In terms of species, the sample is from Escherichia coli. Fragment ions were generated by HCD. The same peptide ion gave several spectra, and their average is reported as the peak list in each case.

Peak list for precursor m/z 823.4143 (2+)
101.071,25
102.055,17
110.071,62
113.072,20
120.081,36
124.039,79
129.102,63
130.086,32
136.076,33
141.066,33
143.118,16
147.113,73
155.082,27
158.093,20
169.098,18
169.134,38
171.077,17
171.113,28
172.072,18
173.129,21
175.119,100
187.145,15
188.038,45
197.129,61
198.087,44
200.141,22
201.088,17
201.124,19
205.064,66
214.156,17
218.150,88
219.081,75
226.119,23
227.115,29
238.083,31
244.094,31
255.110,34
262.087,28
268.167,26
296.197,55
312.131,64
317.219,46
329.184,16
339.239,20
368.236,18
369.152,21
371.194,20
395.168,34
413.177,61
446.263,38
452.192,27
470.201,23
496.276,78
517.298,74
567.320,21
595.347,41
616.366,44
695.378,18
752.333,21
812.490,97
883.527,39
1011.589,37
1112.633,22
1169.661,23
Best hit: GM(+15.99)GGGTGTGAAPVVAEVAK [0.99]
Modified residues: oxidation on M2 | Molecular formula: C68H116N20O25S | Calculated mass: 1644.8141 Da | Taxon: Escherichia coli | Order not shown by the fragments: G1-M2, G4-T6, G9-A10, P12-V13
Annotated peaks: 102.06 -> imm(E) | 129.10 -> y(1)-H2O | 130.09 -> y(1)-NH3 | 141.07 -> b(2)-CH4SO | 147.11 -> y(1) | 172.07 -> int. GGG | 198.09 -> b(3)-CH4SO | 200.14 -> y(2)-H2O | 201.12 -> y(2)-NH3 | 205.06 -> b(2) | 218.15 -> y(2) | 255.11 -> b(4)-CH4SO | 262.09 -> b(3) | 268.17 -> int. APV | 296.20 -> int. PVV | 312.13 -> b(5)-CH4SO | 317.22 -> y(3) | 371.19 -> int. AEVA | 413.18 -> b(6)-CH4SO | 446.26 -> y(4) | 470.20 -> b(7)-CH4SO | 496.28 -> int. PVVAE | 517.30 -> y(5) | 595.35 -> int. PVVAEV | 616.37 -> y(6) | 812.49 -> y(8) | 883.53 -> y(9) | 1011.59 -> y(11) | 1112.63 -> y(12) | 1169.66 -> y(13)